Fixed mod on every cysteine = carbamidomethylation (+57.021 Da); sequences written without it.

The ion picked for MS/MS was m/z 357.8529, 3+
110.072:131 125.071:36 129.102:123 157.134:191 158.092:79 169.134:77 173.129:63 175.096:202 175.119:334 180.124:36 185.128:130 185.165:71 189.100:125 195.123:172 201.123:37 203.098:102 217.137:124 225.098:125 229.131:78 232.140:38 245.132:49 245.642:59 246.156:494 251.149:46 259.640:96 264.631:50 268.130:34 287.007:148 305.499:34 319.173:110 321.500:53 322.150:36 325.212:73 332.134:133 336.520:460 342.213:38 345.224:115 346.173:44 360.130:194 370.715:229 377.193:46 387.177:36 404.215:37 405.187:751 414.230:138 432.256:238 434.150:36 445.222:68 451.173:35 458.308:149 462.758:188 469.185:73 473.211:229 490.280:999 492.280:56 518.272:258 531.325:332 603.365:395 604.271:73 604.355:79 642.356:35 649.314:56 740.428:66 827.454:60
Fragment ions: y(1) +R = 175.119 | y(2) +A = 246.156 | y(3)^2 +L = 180.124 | y(4) +M = 490.280 | y(4)^2 = 245.642 | y(5) +L = 603.365 | y(6) +H = 740.428 | y(6)^2 = 370.715 | y(7) +S = 827.454 | y(7)^2 = 414.230 | y(8)^2 +P = 462.758 | b(4) = 469.185 | y(1)-NH3 = 158.092 | y(2)-NH3 = 229.131 | y(3)-NH3 = 342.213 | b(3)-CH4SO = 268.130 | b(4)-CH4SO = 405.187 | b(4)-H2O = 451.173 | b(5)-CH4SO = 518.272 | b(6)-CH4SO = 649.314 | p-CH4SO^3 = 336.520 | PSH internal = 322.150 | imm H = 110.072
Best hit: M[+15.9949]PSHLMLAR (prob. 0.99)
Share of listed intensity explained: 55%
Bonds covered: 8 of 8
Species: Homo sapiens
Precursor neutral mass: 1070.537 Da
Stretches of unproven order: none

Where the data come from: The sample material stems from Homo sapiens. Digestion protease: trypsin. Acquired with HCD fragmentation.